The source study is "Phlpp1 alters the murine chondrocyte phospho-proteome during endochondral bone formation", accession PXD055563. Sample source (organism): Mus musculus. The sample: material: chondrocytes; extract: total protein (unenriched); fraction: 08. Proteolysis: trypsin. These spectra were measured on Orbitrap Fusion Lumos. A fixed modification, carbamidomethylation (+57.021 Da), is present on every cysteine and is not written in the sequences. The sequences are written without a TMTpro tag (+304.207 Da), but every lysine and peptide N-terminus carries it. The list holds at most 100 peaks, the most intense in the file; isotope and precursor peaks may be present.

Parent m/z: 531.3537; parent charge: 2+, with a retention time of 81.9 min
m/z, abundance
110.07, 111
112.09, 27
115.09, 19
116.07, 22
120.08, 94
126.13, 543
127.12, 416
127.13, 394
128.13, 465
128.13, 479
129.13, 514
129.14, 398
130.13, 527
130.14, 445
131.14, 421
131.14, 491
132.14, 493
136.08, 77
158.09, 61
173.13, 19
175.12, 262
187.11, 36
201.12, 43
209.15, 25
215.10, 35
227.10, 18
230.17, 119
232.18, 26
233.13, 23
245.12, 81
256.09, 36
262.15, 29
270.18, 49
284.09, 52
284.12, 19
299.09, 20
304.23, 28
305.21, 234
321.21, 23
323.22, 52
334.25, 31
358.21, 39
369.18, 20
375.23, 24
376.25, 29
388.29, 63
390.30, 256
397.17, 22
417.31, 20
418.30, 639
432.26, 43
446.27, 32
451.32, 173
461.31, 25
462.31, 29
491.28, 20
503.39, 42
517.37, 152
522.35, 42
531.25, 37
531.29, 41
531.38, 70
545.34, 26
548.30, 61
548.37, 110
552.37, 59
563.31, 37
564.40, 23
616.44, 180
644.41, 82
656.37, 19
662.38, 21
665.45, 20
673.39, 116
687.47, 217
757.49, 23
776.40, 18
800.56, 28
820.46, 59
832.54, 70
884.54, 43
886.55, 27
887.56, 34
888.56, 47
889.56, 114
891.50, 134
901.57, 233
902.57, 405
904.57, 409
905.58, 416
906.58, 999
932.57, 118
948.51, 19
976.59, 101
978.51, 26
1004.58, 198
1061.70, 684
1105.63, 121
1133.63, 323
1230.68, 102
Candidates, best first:
1) LVVALSR | 99%
Error: -0.1 ppm
Bonds covered: 6 of 6
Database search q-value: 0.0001
Protein match: Non-SMC condensin I complex, subunit G (Ncapg, E9PWG6)
Location: 27-33
Taxon: Mus musculus
Neutral mass: 1060.693 Da
Residues whose order the peaks leave open: none
Annotation: 175.12 = y1+, 262.15 = y2+, 375.23 = y3+, 446.27 = y4+, 545.34 = y5+, 644.41 = y6+, 418.30 = b1+, 517.37 = b2+, 616.44 = b3+, 687.47 = b4+, 800.56 = b5+, 158.09 = y1-NH3+, 245.12 = y2-NH3+, 358.21 = y3-NH3+, 390.30 = a1+, 522.35 = precursor-H2O++, 1061.70 = precursor+, 270.18 = internal VVA, 112.09 = imm(R-NH3), 305.21 = intact tag, 126.13 = tag reporter, 127.12 = tag reporter, 127.13 = tag reporter, 128.13 = tag reporter, 128.13 = tag reporter, 129.13 = tag reporter, 129.14 = tag reporter, 130.13 = tag reporter, 130.14 = tag reporter, 131.14 = tag reporter, 131.14 = tag reporter, 132.14 = tag reporter